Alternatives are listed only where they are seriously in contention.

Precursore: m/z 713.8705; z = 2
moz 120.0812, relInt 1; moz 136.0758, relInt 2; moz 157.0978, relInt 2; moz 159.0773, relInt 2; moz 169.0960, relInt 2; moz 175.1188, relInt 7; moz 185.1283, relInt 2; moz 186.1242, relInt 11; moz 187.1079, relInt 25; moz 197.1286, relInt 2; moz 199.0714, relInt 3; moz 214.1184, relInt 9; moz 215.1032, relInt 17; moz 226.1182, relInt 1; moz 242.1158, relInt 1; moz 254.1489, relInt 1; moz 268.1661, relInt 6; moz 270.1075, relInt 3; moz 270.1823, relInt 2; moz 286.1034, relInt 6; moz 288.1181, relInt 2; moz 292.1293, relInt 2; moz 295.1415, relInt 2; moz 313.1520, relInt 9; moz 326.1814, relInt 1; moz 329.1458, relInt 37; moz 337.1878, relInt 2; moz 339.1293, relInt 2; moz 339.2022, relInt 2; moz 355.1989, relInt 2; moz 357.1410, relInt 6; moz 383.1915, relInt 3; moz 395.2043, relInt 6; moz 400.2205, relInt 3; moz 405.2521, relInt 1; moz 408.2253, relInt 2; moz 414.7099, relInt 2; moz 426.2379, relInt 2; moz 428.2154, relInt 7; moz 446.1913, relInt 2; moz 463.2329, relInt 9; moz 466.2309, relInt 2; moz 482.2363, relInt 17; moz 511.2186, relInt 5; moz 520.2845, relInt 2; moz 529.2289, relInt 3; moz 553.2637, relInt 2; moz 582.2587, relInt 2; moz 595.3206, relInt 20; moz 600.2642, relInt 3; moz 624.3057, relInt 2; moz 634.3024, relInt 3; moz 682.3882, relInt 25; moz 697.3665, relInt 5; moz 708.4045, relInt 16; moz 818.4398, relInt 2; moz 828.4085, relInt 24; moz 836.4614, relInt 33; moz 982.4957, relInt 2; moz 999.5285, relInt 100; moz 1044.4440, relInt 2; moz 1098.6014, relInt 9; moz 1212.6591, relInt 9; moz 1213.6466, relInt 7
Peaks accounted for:
175.1188	y1+ +R
395.2043	y3+ +GY
482.2363	y4+ +S
595.3206	y5+ +L
708.4045	y6+ +L
836.4614	y7+ +Q
999.5285	y8+ +Y
1098.6014	y9+ +V
215.1032	b2+ +DV
329.1458	b3+ +N
428.2154	b4+ +V
982.4957	y8-NH3+
187.1079	a2+
400.2205	a4+
186.1242	int(VN-CO)
214.1184	int(VN)
292.1293	int(YQ)
136.0758	immonium Y
Assignment: DVNVYQLLSGYR
Reliability: 99%
Mods: none | Precursor mass error: +0.9 ppm | Explained intensity: 64% | Backbone bonds with an ion: 9 of 11 | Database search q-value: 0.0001

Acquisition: The study's record names Spodoptera frugiperda and Trichoplusia ni. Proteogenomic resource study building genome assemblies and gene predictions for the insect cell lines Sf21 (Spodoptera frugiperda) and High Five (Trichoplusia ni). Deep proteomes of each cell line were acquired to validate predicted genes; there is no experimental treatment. Sample conditions: strain: High Five; material: cells; extract: tryptic peptides, high pH reversed-phase prefractionated; method: MaxQuant Andromeda peak list, HCD FTMS. Enzyme: trypsin. Where isotope peaks gave a fragment's charge, it was converted to its singly charged m/z.